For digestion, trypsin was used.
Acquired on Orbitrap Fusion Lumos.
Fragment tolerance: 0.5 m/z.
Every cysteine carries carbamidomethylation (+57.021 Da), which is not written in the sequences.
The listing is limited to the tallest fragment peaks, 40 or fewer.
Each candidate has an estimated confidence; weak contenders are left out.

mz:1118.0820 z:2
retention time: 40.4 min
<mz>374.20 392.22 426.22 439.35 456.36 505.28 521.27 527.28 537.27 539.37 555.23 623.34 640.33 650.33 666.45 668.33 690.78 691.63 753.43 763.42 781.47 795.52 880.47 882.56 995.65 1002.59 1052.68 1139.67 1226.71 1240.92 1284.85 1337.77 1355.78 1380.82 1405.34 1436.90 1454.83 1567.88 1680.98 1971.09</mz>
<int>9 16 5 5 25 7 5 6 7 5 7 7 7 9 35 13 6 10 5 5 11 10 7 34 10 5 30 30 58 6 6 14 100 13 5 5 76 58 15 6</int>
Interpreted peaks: b3-H2O (374.20) | b3 (392.22) | y4-NH3 (439.35) | y4 (456.36) | a4 (527.28) | b4-H2O (537.27) | b4 (555.23) | a5 (640.33) | b5-H2O (650.33) | y6 (666.45) | b5 (668.33) | a6 (753.43) | b6-H2O (763.42) | b6 (781.47) | y7 (795.52) | b7 (880.47) | y8 (882.56) | y9 (995.65) | y10 (1052.68) | y11 (1139.67) | y12 (1226.71) | y13-H2O (1337.77) | y13 (1355.78) | y14-H2O (1436.90) | y14 (1454.83) | y15 (1567.88) | y16 (1680.98)
Sequences that fit:
#1 EFDYLLVESSGISEPIPIAR (0.99)
Mods: none; Chemical formula: C102H159N23O33; Theoretical neutral mass: 2234.1471 Da; Mass error: +1.1 ppm; Matched intensity: 88%; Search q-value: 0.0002; Residues whose order the peaks leave open: E1-D3, P15-I16, P17-R20